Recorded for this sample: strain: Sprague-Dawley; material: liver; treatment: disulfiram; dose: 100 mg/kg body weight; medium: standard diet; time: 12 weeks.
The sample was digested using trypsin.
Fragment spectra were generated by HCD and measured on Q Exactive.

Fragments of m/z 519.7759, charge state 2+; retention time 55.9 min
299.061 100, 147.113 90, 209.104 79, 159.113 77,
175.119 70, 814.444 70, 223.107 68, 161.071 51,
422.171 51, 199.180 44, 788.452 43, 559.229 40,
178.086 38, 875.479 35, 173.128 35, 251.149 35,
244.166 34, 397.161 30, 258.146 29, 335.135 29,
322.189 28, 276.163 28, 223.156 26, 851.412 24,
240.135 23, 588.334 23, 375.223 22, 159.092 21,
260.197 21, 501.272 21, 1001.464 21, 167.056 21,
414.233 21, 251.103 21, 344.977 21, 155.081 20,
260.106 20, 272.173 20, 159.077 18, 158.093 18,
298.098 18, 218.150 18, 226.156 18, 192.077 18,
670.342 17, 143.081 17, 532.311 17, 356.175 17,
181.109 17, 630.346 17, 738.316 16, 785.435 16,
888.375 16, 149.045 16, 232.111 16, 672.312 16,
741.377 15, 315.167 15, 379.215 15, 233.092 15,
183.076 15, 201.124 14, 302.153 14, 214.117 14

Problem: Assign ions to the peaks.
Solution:
y1+ 147.113
a2+ 223.107
b2-H2O+ 233.092
b2+ 251.103
y2-H2O+ 258.146
y3+ 375.223
y5+ 588.334
y7+ 788.452
y8+ 875.479

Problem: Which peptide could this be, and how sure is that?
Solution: YSSINVVEK (confident)

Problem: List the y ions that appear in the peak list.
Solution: y1, y3, y5, y7 and y8.